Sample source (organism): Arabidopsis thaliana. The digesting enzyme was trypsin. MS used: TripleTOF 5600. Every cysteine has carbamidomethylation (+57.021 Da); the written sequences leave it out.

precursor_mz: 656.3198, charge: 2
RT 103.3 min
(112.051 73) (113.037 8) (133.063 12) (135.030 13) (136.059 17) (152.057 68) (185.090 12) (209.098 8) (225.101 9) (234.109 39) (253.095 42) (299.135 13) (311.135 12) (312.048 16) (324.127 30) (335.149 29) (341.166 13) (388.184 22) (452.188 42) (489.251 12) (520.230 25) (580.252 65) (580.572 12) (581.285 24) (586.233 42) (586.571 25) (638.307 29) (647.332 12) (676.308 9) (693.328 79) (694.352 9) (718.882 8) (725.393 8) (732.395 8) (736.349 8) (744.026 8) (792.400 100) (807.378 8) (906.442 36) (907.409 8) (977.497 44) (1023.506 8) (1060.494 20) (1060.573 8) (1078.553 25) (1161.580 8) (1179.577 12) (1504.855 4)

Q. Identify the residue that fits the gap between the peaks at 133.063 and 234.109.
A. Delta = 101.046; match: threonine (T) (residue mass 101.048).

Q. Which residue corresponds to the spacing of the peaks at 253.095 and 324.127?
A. The gap is 71.032, which matches alanine (A), residue mass 71.037.

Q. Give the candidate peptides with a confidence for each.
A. DHAQQIVNATTN
Confidence: confident, 99%

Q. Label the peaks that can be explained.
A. 792.400 = b7, 693.328 = b6, 580.252 = b5, 977.497 = b9, 253.095 = b2, 452.188 = b4, 234.109 = y2, 906.442 = b8, 324.127 = b3, 520.230 = y5, 581.285 = b11-H2O²⁺, 388.184 = y4-H2O, 133.063 = y1, 489.251 = b9²⁺, 1179.577 = b11, 676.308 = b6-NH3, 225.101 = a2, 732.395 = y7, 1161.580 = b11-H2O

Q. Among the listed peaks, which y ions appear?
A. y1, y2, y5 and y7.

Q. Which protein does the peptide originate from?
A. Enhancer of mRNA-decapping protein 4 (VCS, Q9LTT8), residues 994 to 1005 (other genes whose proteins hold it: 3).

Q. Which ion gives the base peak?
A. Ion b7 is the peak at m/z 792.400: the first 7 residues (DHAQQIV), charge 1+.